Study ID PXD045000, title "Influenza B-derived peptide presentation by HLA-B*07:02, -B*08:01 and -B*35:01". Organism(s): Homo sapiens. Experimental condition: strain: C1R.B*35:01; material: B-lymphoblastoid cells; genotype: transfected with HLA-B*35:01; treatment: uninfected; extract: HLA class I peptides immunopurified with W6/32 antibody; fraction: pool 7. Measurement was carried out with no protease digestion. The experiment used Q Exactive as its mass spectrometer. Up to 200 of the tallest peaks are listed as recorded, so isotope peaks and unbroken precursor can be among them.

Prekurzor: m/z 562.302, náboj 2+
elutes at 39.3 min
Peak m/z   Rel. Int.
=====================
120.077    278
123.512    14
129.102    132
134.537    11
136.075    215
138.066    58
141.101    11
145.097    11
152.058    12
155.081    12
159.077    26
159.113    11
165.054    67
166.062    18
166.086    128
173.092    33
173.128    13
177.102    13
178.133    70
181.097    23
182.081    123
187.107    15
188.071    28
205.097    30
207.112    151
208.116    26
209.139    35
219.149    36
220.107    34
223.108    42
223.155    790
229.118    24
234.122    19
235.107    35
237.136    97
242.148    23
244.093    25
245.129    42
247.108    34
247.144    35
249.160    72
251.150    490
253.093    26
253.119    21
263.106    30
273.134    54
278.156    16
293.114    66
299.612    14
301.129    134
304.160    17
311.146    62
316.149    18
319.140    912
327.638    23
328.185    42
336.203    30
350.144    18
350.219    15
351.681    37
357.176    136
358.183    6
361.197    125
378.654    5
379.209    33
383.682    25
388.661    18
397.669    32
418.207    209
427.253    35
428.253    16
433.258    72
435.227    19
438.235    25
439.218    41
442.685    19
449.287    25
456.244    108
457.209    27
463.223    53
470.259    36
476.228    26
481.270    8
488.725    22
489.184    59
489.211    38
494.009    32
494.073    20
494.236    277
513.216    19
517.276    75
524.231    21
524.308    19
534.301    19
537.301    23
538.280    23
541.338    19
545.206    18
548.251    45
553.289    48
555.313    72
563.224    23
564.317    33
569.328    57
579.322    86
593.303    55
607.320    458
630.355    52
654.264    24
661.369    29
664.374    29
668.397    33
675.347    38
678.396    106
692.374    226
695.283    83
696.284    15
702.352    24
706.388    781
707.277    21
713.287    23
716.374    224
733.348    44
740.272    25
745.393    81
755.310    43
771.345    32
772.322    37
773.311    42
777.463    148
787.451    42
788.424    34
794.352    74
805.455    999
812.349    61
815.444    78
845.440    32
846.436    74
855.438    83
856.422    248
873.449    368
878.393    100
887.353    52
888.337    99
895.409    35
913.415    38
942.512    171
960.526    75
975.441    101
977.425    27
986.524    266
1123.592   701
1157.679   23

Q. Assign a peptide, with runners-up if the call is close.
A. HIQDIVVHY, 0.99

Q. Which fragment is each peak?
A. 136.08 is imm. Y, 182.08 is y1, 209.14 is int(VH-CO), 223.16 is a2, 229.12 is int(DI), 237.14 is int(VH), 242.15 is int(IQ), 244.09 is int(QD), 251.15 is b2, 301.13 is y2-H2O, 304.16 is b5 2+, 319.14 is y2, 328.19 is int(DIV), 336.20 is int(VVH), 357.18 is int(IQD), 358.18 is int(IQD) M+1, 361.20 is b3-H2O, 379.21 is b3, 418.21 is y3, 427.25 is int(DIVV), 428.25 is int(DIVV) M+1, 449.29 is int(IVVH), 456.24 is int(QDIV), 470.26 is int(IQDI), 476.23 is b4-H2O, 494.24 is b4, 517.28 is y4, 553.29 is parent-H2O 2+, 579.32 is a5, 607.32 is b5, 630.36 is y5, 678.40 is a6, 706.39 is b6, 745.39 is y6, 777.46 is a7, 787.45 is b7-H2O, 788.42 is b7-NH3, 805.46 is b7, 855.44 is y7-H2O, 856.42 is y7-NH3, 873.45 is y7, 942.51 is b8, 986.52 is y8, 1123.59 is parent

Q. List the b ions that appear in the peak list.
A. b2, b3, b4, b5, b6, b7 and b8.

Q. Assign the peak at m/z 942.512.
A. m/z 942.512 is assigned as b8, that is, the first 8 residues (HIQDIVVH), charge 1+.

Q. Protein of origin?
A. Dolichyl-diphosphooligosaccharide--protein glycosyltransferase subunit 1 (RPN1, P04843), residues 420 to 428.